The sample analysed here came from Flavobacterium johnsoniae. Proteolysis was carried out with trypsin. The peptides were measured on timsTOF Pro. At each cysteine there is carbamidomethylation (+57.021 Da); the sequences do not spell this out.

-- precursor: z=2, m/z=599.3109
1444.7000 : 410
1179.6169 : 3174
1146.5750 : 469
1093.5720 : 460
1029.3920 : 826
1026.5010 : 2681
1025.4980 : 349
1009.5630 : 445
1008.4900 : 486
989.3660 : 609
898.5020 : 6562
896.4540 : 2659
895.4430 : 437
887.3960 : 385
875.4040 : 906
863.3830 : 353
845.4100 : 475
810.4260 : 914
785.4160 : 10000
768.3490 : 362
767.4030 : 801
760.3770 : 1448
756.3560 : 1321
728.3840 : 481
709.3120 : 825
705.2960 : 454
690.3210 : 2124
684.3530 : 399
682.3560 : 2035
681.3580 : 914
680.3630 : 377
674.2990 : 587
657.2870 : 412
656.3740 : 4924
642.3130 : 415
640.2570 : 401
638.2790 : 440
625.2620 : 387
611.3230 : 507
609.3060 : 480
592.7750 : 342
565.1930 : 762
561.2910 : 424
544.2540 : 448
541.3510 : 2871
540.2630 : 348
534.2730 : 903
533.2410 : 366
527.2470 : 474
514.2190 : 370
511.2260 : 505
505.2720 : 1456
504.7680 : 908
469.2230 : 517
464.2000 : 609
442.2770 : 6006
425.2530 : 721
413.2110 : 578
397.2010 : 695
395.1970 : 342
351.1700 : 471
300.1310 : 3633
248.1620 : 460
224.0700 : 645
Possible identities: {"NGQIEDVPIGR": "confident"}
Molecular formula: C50H84N16O18; Precursor mass error: -6.4 ppm; Matched intensity: 51%; Bond coverage: 5 of 10; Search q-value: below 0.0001; Source protein: Uncharacterized protein (SAMN05444388_11024, A0A1M5SJK3); Stretches of unproven order: N1-Q3, P8-R11
Fragment matches: b3 at 300.1310 | b4 at 413.2110 | y4-NH3 at 425.2530 | y4 at 442.2770 | y9-NH3++ at 505.2720 | y5 at 541.3510 | b6-NH3 at 640.2570 | y6 at 656.3740 | b6 at 657.2870 | b7 at 756.3560 | y7-H2O at 767.4030 | y7 at 785.4160 | y8 at 898.5020